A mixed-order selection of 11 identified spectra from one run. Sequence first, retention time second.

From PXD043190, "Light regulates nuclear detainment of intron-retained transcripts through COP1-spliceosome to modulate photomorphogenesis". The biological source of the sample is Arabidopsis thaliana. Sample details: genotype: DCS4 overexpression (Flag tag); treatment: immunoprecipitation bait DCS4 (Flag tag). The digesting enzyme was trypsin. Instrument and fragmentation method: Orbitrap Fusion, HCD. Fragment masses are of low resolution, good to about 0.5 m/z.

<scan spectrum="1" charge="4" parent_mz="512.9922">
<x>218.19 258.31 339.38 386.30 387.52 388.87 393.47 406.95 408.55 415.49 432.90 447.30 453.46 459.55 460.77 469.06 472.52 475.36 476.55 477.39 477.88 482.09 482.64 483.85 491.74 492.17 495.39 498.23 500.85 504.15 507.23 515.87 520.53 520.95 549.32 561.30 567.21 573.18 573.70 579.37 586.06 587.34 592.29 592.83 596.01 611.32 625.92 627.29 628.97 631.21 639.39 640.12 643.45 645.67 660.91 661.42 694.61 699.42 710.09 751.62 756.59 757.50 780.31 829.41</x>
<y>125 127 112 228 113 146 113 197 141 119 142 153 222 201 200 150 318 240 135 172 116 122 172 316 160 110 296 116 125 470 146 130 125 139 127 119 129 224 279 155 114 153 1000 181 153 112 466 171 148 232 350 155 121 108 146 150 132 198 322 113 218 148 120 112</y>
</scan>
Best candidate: SSTGGTGSHGNVGGHGGGAGAPAAK
How sure: almost certain
Peak identities: 218.19 [y2] | 386.30 [y4] | 699.42 [y9] | 756.59 [y10] | 504.15 [y13 2+] | 639.39 [y16 2+] | 751.62 [y18 2+] | 592.29 [y22 3+] | 625.92 [y23 3+] | 829.41 [b10] | 472.52 [y17 3+ or b11 2+]
Retention time: 18.7 min

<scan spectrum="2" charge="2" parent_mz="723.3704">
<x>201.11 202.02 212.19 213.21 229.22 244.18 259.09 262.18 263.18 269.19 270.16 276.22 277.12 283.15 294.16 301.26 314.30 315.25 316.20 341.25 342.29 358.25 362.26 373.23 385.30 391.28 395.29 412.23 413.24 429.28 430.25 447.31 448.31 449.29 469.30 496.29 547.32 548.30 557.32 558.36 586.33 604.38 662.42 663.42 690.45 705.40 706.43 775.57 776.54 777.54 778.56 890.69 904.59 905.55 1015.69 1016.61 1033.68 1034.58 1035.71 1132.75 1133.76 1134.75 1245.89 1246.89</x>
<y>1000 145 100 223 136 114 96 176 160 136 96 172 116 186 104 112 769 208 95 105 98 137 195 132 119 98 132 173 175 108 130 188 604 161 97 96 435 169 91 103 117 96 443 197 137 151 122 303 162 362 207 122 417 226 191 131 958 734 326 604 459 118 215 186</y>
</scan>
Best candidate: SLLVEEIDVGEDK
How sure: almost certain
Peak identities: 262.18 [y2] | 391.28 [y3] | 448.31 [y4] | 547.32 [y5] | 662.42 [y6] | 775.57 [y7] | 904.59 [y8] | 1033.68 [y9] | 1132.75 [y10] | 1245.89 [y11] | 201.11 [b2] | 314.30 [b3] | 413.24 [b4] | 244.18 [y2-H2O] | 373.23 [y3-H2O] | 430.25 [y4-H2O] | 395.29 [b4-H2O] | 385.30 [a4] | 449.29 [y4 M+1] | 548.30 [y5 M+1] | 663.42 [y6 M+1] | 776.54 [y7 M+1] | 905.55 [y8 M+1] | 1034.58 [y9 M+1] | 1133.76 [y10 M+1] | 1246.89 [y11 M+1]
Retention time: 54.7 min

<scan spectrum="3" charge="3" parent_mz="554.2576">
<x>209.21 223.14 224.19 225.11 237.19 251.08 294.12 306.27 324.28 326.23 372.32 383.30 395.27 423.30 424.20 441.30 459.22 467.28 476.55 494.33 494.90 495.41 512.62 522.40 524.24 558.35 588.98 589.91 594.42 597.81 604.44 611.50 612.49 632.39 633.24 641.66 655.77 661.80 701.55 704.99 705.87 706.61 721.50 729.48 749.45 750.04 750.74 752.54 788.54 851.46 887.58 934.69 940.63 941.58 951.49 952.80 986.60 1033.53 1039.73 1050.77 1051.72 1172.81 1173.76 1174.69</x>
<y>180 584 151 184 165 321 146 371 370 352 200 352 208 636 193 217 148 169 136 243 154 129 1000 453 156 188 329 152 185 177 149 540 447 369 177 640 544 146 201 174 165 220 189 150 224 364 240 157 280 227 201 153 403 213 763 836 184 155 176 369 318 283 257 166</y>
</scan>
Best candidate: YSFSHVDDVVEGHVA
How sure: almost certain
Peak identities: 326.23 [y3] | 383.30 [y4] | 512.62 [y5] | 611.50 [y6] | 306.27 [y6 2+] | 940.63 [y9] | 1039.73 [y10] | 588.98 [y11 2+] | 632.39 [y12 2+] | 749.45 [y14 2+] | 251.08 [b2] | 721.50 [b6] | 951.49 [b8] | 476.55 [b8 2+] | 1050.77 [b9] | 604.44 [b5-H2O] | 223.14 [a2] | 467.28 [b4-H2O or b8-H2O 2+] | 494.33 [y5-H2O or y14-H2O 3+] | 594.42 [a5 or y6-NH3] | 941.58 [y9 M+1]
Retention time: 46.8 min

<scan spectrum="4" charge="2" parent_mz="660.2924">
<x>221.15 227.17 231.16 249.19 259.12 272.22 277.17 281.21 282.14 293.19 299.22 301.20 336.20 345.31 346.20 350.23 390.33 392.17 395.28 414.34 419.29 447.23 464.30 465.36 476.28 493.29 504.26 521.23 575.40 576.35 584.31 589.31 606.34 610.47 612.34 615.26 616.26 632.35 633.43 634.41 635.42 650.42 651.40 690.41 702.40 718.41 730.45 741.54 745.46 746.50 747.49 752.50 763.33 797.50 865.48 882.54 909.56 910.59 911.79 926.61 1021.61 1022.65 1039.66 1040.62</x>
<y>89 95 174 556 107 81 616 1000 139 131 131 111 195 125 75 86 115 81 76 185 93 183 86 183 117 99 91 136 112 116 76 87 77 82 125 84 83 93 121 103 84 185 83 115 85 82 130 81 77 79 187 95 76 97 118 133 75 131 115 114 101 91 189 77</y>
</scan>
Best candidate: YLIGQDGYEFD
How sure: almost certain
Peak identities: 281.21 [y2] | 745.46 [y6] | 277.17 [b2] | 390.33 [b3] | 447.23 [b4] | 575.40 [b5] | 690.41 [b6] | 747.49 [b7] | 910.59 [b8] | 1039.66 [b9] | 612.34 [y5-H2O] | 259.12 [b2-H2O] | 730.45 [b7-NH3] | 1021.61 [b9-H2O] | 249.19 [a2] | 419.29 [a4] | 1040.62 [b9 M+1]
Retention time: 60.2 min

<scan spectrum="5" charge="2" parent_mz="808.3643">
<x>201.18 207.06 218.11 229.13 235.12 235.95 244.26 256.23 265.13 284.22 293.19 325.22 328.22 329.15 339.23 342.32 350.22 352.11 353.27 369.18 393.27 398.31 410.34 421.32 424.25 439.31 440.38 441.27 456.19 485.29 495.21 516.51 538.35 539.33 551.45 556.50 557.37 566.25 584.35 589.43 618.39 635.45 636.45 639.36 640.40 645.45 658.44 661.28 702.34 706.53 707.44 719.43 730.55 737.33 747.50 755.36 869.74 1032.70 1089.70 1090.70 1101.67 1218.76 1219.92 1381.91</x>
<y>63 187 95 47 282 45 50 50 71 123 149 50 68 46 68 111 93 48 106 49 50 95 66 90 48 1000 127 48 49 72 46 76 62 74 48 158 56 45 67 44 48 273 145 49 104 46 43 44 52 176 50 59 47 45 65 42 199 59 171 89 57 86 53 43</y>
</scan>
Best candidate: YAYEGYYAPVPWH
How sure: almost certain
Peak identities: 342.32 [y2] | 439.31 [y3] | 538.35 [y4] | 635.45 [y5] | 706.53 [y6] | 869.74 [y7] | 1032.70 [y8] | 1089.70 [y9] | 1218.76 [y10] | 1381.91 [y11] | 235.12 [b2] | 398.31 [b3] | 584.35 [b5] | 747.50 [b6] | 421.32 [y3-H2O] | 556.50 [a5] | 719.43 [a6] | 440.38 [y3 M+1] | 636.45 [y5 M+1] | 707.44 [y6 M+1] | 1090.70 [y9 M+1] | 1219.92 [y10 M+1]
Retention time: 59.0 min

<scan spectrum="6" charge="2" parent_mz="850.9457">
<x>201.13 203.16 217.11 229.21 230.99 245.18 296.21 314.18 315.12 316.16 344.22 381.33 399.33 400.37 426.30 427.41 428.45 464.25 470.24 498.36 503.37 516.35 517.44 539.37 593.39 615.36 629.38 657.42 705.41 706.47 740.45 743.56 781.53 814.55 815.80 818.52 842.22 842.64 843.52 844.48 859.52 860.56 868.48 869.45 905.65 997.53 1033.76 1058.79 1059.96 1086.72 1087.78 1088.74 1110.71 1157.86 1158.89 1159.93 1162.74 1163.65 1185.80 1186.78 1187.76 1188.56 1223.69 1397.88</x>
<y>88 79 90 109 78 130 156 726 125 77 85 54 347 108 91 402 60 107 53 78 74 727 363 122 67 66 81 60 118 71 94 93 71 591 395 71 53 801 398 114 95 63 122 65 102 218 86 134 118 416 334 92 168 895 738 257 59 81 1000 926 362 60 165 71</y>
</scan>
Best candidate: RLETEGGVPFVPTDLA
How sure: almost certain
Peak identities: 203.16 [y2] | 516.35 [y5] | 615.36 [y6] | 859.52 [y8] | 399.33 [b3] | 629.38 [b5] | 743.56 [b7] | 1086.72 [b10] | 1185.80 [b11] | 498.36 [y5-H2O] | 381.33 [b3-H2O] | 842.22 [p-H2O 2+] | 400.37 [b3 M+1] | 860.56 [y8 M+1] | 1087.78 [b10 M+1] | 1186.78 [b11 M+1]
Retention time: 62.0 min

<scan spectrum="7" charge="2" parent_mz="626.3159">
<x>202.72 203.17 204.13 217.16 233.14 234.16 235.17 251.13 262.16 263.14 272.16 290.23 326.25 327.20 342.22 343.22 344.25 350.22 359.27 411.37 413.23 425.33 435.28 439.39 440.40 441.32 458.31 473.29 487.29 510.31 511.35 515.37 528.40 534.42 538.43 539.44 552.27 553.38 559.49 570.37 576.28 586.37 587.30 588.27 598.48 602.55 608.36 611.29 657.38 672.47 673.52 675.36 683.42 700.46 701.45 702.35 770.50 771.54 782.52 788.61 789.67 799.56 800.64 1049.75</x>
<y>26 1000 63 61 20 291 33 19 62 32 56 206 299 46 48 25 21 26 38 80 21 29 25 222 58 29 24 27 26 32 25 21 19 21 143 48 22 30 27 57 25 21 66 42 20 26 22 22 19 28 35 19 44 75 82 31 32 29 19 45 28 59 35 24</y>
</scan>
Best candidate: NFPVEIVYSPS
How sure: almost certain
Peak identities: 203.17 [y2] | 290.23 [y3] | 552.27 [y5] | 262.16 [b2] | 359.27 [b3] | 458.31 [b4] | 587.30 [b5] | 700.46 [b6] | 799.56 [b7] | 1049.75 [b9] | 272.16 [y3-H2O] | 435.28 [y4-H2O] | 534.42 [y5-H2O] | 342.22 [b3-NH3] | 570.37 [b5-NH3] | 683.42 [b6-NH3] | 782.52 [b7-NH3] | 234.16 [a2] | 672.47 [a6] | 800.64 [b7 M+1]
Retention time: 64.2 min

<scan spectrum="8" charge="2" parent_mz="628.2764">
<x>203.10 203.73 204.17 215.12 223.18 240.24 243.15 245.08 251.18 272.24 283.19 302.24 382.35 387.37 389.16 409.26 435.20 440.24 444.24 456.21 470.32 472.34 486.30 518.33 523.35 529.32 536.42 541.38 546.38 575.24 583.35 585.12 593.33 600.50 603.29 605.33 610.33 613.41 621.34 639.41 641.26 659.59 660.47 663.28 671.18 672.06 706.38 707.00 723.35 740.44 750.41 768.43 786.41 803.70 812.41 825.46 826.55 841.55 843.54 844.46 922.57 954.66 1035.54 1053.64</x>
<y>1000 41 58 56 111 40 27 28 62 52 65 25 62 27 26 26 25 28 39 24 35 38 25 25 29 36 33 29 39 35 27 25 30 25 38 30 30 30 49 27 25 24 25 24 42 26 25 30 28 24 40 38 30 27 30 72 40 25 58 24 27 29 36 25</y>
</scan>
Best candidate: SYSDEGFGPIPS
How sure: almost certain
Peak identities: 203.10 [y2] | 470.32 [y5] | 251.18 [b2] | 639.41 [b6] | 786.41 [b7] | 1053.64 [b10] | 435.20 [b4-H2O] | 621.34 [b6-H2O] | 768.43 [b7-H2O] | 1035.54 [b10-H2O] | 223.18 [a2]
Retention time: 54.5 min

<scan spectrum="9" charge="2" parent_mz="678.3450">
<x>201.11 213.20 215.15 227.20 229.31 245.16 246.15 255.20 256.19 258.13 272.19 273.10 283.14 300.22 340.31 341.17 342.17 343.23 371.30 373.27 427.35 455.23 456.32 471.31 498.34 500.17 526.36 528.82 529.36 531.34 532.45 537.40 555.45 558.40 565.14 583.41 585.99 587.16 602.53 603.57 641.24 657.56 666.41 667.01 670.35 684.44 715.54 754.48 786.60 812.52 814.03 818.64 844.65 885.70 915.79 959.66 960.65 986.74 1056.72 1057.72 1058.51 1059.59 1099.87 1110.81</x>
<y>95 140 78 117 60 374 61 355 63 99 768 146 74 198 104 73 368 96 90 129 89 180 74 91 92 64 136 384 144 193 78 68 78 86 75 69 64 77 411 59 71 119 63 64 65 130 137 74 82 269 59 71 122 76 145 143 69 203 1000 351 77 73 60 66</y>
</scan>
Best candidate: WLPDEIAGTKPE
How sure: almost certain
Peak identities: 245.16 [y2] | 373.27 [y3] | 531.34 [y5] | 602.53 [y6] | 715.54 [y7] | 844.65 [y8] | 959.66 [y9] | 1056.72 [y10] | 528.82 [y10 2+] | 300.22 [b2] | 641.24 [b5] | 754.48 [b6] | 227.20 [y2-H2O] | 272.19 [a2] | 532.45 [y5 M+1] | 603.57 [y6 M+1] | 960.65 [y9 M+1] | 1057.72 [y10 M+1]
Retention time: 50.4 min

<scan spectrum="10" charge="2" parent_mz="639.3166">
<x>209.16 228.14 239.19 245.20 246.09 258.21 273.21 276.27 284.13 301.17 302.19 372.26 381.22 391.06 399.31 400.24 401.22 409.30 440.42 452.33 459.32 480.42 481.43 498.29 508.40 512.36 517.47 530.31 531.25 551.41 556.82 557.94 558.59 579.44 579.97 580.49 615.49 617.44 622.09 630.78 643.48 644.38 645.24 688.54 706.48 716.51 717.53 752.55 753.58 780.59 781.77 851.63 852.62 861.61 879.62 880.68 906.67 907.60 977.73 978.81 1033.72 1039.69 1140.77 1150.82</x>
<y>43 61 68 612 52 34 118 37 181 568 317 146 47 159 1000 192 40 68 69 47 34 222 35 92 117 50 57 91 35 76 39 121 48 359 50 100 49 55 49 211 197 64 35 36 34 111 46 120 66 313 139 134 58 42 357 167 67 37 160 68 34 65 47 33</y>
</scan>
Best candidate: YHASAIHVPGPE
How sure: almost certain
Peak identities: 245.20 [y2] | 399.31 [y4] | 498.29 [y5] | 906.67 [y9] | 977.73 [y10] | 557.94 [y11 2+] | 301.17 [b2] | 372.26 [b3] | 459.32 [b4] | 530.31 [b5] | 643.48 [b6] | 780.59 [b7] | 391.06 [b7 2+] | 879.62 [b8] | 1033.72 [b10] | 381.22 [y4-H2O] | 617.44 [y6-H2O] | 512.36 [b5-H2O] | 861.61 [b8-H2O] | 273.21 [a2] | 615.49 [a6] | 752.55 [a7] | 851.63 [a8] | 284.13 [y3-H2O or b2-NH3] | 480.42 [y5-H2O or y10-H2O 2+] | 400.24 [y4 M+1] | 531.25 [b5 M+1] | 644.38 [b6 M+1] | 781.77 [b7 M+1] | 880.68 [b8 M+1] | 907.60 [y9 M+1] | 978.81 [y10 M+1]
Retention time: 34.9 min

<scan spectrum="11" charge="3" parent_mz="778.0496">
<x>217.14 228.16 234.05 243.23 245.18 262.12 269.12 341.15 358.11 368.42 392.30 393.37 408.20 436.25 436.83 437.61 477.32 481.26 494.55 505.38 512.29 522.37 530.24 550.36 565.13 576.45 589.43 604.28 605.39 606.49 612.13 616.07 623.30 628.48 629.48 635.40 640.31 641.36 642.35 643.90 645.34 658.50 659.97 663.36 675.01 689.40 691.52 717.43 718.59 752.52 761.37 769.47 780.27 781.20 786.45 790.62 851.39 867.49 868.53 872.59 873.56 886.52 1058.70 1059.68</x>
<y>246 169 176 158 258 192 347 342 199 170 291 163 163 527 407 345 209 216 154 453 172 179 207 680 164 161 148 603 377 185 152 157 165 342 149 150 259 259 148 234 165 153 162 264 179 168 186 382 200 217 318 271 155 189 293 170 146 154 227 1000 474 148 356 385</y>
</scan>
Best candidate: ETGQNQQVQNFGEPFFLVIH
How sure: almost certain
Peak identities: 269.12 [y2] | 368.42 [y3] | 481.26 [y4] | 628.48 [y5] | 872.59 [y7] | 436.83 [y7 2+] | 1058.70 [y9] | 530.24 [b5] | 786.45 [b7] | 512.29 [b5-H2O] | 640.31 [b6-H2O] | 641.36 [b6-NH3] | 867.49 [b8-H2O] | 629.48 [y5 M+1] | 873.56 [y7 M+1]
Retention time: 72.5 min